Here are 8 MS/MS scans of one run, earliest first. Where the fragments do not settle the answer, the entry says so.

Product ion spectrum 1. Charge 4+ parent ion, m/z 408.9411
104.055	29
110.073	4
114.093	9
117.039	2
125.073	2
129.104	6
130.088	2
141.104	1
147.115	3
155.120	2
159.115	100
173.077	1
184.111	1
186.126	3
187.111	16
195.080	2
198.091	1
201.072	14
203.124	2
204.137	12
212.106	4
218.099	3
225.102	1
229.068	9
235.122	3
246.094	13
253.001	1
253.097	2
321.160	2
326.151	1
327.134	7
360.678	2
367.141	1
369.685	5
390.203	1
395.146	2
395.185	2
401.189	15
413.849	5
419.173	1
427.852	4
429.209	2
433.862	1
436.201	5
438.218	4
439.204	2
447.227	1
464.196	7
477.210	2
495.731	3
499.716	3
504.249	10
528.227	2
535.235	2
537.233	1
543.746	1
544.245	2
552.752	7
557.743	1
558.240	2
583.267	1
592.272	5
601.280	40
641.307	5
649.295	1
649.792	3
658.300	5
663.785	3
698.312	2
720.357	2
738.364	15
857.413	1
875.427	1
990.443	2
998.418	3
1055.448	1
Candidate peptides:
- SVMNPNDHPHGGGEGK [0.99]
Error: +14.8 ppm
Peptide ends: one end was not made by the enzyme
Order not fixed by the main ion series: S1-V2, G13-E14
Labelled peaks: 159.12 = a2, 601.28 = y12++, 104.06 = imm. M, 187.11 = b2, 401.19 = y12+++, 738.36 = y8, 246.09 = MN internal, 204.14 = y2, 504.25 = y6, 464.20 = PNDH internal, 327.13 = PND internal, 552.75 = y11++, 129.10 = y1-H2O, 592.27 = y12-H2O++, 641.31 = y7, 369.69 = y8++, 658.30 = y13++, 110.07 = imm. H, 212.11 = NP internal, 438.22 = y9++, 495.73 = y10++, 218.10 = MN-CO internal, 147.12 = y1, 235.12 = HP internal, 186.13 = y2-H2O, 649.79 = y13-NH3++, 535.24 = PHGGGE internal, 544.25 = y11-NH3++, 130.09 = y1-NH3, 477.21 = b14+++, 360.68 = y8-H2O++, 253.10 = DH internal, 720.36 = y8-H2O, 698.31 = PNDHPH internal, 429.21 = HPHG internal, 321.16 = y7++, 439.20 = y13+++, 367.14 = NDH internal, 447.23 = y5, 649.30 = y13-H2O++, 875.43 = y9, 390.20 = y4, 543.75 = y11-H2O++, 326.15 = NPN internal, 225.10 = DH-CO internal, 857.41 = y9-H2O, 184.11 = NP-CO internal

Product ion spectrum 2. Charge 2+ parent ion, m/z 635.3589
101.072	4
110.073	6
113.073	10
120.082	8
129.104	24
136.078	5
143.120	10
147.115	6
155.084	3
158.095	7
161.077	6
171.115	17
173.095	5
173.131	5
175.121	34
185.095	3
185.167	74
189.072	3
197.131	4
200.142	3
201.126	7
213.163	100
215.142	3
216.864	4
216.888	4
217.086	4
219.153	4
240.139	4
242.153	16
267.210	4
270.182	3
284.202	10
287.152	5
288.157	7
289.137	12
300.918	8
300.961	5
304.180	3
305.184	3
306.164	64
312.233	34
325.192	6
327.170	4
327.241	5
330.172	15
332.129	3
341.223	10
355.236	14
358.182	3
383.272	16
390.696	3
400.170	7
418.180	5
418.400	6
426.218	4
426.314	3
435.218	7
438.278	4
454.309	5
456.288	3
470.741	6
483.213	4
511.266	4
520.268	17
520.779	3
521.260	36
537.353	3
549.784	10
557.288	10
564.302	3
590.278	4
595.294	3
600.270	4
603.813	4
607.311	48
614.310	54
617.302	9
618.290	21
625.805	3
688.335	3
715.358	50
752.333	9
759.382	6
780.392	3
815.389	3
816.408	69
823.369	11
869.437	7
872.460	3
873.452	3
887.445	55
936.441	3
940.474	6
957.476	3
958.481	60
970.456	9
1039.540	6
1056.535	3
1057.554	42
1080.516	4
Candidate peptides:
- VIVAATTGGH(+15.99)TAR [0.70]
- none of these [0.30]
Labelled peaks: 213.16 = b2, 185.17 = a2, 816.41 = y8, 958.48 = y10, 887.45 = y9, 614.31 = y6, 715.36 = y7, 1057.55 = y11, 312.23 = b3, 175.12 = y1, 171.12 = VA internal, 242.15 = VAA internal, 383.27 = b4, 355.24 = IVAA internal, 557.29 = y5, 284.20 = IVA internal, 143.12 = VA-CO internal, 158.10 = y1-NH3, 435.22 = y9-H2O++, 869.44 = y9-H2O, 470.74 = y10-H2O++, 1039.54 = y11-H2O, 940.47 = y10-H2O, 110.07 = imm. H, 454.31 = b5, 173.10 = AT internal, 358.18 = y7++, 426.31 = a5, 155.08 = AT-H2O internal

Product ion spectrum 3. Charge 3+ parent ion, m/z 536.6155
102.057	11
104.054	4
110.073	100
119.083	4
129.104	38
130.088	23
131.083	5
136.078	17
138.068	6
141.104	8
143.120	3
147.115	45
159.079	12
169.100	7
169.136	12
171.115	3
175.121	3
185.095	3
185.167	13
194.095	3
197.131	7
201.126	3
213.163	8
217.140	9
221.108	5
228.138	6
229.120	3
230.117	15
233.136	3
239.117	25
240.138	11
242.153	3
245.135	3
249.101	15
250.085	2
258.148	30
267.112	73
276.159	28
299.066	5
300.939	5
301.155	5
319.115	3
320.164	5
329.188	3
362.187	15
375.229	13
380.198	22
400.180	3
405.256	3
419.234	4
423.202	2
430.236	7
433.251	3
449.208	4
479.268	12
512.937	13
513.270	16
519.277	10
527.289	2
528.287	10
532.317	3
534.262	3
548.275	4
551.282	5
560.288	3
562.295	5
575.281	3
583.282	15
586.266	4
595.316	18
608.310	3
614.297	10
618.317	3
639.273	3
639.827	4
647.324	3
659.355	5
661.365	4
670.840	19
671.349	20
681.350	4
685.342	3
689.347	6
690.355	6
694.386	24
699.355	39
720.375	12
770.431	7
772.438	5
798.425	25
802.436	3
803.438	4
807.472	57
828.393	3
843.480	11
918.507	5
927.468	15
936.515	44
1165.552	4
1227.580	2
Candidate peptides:
- TGAVIPSDKVTDEM(+15.99)K via the M+1 peak [0.50]
- none of these [0.50]
Labelled peaks: 147.12 = y1, 129.10 = y1-H2O, 130.09 = y1-NH3, 583.28 = y10++, 230.12 = b3, 159.08 = b2, 102.06 = imm. E, 551.28 = y10-CH4SO++, 131.08 = a2, 104.05 = imm. M, 1165.55 = y10, 639.83 = y11++, 329.19 = b4, 639.27 = y5, 423.20 = y3

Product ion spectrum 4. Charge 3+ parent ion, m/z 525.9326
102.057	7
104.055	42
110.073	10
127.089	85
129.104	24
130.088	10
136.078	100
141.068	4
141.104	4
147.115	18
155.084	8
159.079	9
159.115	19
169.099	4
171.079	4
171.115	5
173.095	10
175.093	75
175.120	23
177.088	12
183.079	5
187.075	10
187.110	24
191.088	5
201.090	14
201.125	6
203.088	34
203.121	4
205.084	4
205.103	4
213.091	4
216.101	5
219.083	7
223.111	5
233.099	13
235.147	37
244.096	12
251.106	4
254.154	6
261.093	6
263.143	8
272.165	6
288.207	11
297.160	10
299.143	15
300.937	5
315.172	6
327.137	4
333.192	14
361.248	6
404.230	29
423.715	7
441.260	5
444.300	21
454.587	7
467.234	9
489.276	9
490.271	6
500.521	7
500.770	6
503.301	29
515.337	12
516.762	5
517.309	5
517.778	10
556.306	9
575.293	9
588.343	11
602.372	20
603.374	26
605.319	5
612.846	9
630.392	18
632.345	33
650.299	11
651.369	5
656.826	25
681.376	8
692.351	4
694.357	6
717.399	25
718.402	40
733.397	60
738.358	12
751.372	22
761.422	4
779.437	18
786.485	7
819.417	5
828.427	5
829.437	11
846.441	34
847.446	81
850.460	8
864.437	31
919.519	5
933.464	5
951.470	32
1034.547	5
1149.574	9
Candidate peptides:
- VYYDDSVKEDTLK via the M+1 peak [0.98]
Order not fixed by the main ion series: S6-K8, E9-D10, T11-L12
Labelled peaks: 136.08 = imm. Y, 235.15 = a2, 656.83 = y11++, 129.10 = y1-H2O, 147.12 = y1, 738.36 = y12++, 130.09 = y1-NH3, 517.78 = y9++, 575.29 = y10++, 1149.57 = y10, 263.14 = b2, 102.06 = imm. E, 361.25 = y3, 605.32 = y5, 919.52 = y8, 1034.55 = y9

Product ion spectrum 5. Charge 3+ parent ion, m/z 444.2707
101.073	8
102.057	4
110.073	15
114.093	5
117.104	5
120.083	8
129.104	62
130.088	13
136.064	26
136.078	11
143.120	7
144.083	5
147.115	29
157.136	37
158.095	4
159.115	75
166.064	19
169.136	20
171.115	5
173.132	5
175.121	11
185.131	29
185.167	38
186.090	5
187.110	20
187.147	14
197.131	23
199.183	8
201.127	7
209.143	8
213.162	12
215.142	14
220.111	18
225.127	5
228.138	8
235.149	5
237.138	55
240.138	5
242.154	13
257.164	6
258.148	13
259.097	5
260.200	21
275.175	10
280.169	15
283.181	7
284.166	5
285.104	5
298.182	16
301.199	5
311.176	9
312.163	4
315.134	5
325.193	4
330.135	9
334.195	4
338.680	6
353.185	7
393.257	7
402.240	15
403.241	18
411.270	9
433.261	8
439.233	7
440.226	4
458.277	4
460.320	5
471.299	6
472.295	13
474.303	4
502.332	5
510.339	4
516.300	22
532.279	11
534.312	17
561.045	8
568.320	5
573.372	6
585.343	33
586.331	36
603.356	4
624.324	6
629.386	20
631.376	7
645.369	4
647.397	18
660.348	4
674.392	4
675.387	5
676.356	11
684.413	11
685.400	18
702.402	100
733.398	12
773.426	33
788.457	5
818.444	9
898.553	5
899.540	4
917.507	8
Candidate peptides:
- VHPVTLVNT(-18.01)LQK [0.85]
- none of these [0.15]
Error: +10.1 ppm
Order not fixed by the main ion series: V1-H2, P3-V4, T9-L10
Labelled peaks: 129.10 = y1-H2O, 237.14 = b2, 585.34 = y5, 147.12 = y1, 516.30 = b5-H2O, 629.39 = b6-H2O, 647.40 = b6, 534.31 = b5, 298.18 = PVT internal, 110.07 = imm. H, 280.17 = PVT-H2O internal, 258.15 = y2-NH3, 130.09 = y1-NH3, 684.41 = y6, 275.18 = y2, 311.18 = NT(-18.01)L internal, 433.26 = b4, 101.07 = imm. Q, 209.14 = a2, 439.23 = NT(-18.01)LQ internal, 257.16 = y2-H2O, 471.30 = y4, 898.55 = y8, 568.32 = y5-NH3, 325.19 = T(-18.01)LQ internal, 510.34 = PVTLV internal, 334.20 = y6-NH3++

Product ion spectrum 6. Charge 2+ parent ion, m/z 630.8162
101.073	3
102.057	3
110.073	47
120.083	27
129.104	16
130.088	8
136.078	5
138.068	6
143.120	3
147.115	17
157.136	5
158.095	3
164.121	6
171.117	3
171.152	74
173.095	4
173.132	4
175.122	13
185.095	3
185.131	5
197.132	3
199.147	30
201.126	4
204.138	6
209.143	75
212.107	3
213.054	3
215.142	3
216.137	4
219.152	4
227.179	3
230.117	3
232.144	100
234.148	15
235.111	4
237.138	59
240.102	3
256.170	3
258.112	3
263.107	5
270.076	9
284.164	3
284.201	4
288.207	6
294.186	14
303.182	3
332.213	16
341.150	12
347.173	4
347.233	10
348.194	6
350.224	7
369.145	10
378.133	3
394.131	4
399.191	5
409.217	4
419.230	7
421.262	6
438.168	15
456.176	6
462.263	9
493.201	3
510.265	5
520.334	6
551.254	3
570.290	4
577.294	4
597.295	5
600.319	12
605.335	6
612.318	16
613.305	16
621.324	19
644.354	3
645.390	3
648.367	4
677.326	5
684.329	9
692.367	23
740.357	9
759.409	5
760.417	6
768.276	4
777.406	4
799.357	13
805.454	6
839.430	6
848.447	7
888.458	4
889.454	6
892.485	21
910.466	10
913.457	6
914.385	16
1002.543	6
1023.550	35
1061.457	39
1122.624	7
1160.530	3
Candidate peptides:
- DN(-17.03)GVSISSVAGSGK [0.40]
- none of these [0.60]
Labelled peaks: 692.37 = y8, 892.49 = y10, 147.12 = y1, 129.10 = y1-H2O, 438.17 = b5-H2O, 341.15 = a4, 369.15 = b4, 270.08 = b3, 130.09 = y1-NH3, 419.23 = y5, 456.18 = b5, 348.19 = y4, 605.34 = y7, 805.45 = y9, 204.14 = y2, 551.25 = b6-H2O, 213.05 = b2

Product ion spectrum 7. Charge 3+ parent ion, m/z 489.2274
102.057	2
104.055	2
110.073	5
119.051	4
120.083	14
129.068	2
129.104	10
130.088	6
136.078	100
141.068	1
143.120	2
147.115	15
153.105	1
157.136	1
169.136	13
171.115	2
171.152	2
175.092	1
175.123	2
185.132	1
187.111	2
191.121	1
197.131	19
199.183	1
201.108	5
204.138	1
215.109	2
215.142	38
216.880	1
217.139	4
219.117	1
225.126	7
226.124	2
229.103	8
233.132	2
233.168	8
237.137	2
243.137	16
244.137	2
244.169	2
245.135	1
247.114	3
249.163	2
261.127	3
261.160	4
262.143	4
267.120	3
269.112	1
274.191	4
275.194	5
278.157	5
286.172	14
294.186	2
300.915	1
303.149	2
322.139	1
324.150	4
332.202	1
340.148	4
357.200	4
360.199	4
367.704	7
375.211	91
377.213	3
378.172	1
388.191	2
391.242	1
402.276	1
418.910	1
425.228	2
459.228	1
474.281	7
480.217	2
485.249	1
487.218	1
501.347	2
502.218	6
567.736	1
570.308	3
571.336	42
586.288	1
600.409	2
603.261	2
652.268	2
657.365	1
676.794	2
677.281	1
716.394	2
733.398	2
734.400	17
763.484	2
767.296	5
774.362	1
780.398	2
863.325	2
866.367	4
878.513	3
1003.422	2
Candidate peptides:
- LFAMHVN(+0.98)GDSMDK [0.90]
Error: +15.4 ppm
Order not fixed by the main ion series: G8-D9, S10-M11
Labelled peaks: 147.12 = y1, 120.08 = imm. F, 129.10 = y1-H2O, 233.17 = a2, 502.22 = y9++, 130.09 = y1-NH3, 767.30 = y7, 110.07 = imm. H, 261.16 = b2, 262.14 = y2, 866.37 = y8, 104.06 = imm. M, 603.26 = y11++, 676.79 = y12++, 652.27 = y6, 480.22 = y4, 1003.42 = y9, 567.74 = y10++, 332.20 = b3

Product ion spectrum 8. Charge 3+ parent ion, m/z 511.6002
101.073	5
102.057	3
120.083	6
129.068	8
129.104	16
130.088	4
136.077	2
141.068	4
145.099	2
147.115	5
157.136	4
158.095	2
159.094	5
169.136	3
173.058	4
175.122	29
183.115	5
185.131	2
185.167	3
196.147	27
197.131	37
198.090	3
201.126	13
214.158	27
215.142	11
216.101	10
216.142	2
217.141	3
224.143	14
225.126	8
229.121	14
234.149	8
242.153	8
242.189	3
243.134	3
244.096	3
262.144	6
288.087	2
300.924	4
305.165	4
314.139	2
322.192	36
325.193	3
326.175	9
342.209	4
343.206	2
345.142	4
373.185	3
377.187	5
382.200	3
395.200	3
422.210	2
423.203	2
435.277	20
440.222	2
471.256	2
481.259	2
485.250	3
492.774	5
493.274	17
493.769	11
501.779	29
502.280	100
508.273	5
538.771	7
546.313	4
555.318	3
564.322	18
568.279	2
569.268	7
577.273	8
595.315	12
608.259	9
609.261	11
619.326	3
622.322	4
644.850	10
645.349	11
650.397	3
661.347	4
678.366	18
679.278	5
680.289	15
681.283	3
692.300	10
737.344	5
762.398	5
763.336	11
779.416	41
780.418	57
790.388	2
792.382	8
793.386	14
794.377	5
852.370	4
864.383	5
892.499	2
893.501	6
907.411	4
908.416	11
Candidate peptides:
- LKTPDLTADWEDK via the M+1 peak [0.90]
Order not fixed by the main ion series: L1-K2, T3-D5, W10-E11
Labelled peaks: 129.10 = y1-H2O, 763.34 = y6, 692.30 = y5, 577.27 = y4, 262.14 = y2, 159.09 = imm. W, 147.12 = y1, 864.38 = y7, 130.09 = y1-NH3, 555.32 = b5, 242.19 = b2, 102.06 = imm. E, 650.40 = b6-H2O

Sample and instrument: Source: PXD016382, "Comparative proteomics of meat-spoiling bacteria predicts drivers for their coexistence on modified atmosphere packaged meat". Cells lysed in 8 M urea by bead beating, reduced (DTT), alkylated (chloroacetamide), trypsin digested, desalted; nanoLC C18 50 min gradient on Q Exactive HF-X, DDA, HCD, positive mode, label-free quantification. Conditions of this sample: material: bacterial cells; medium: meat simulation medium; time: exponential growth phase. The digest was prepared with trypsin. The instrument in this experiment was Q Exactive HF-X; ions were fragmented by HCD.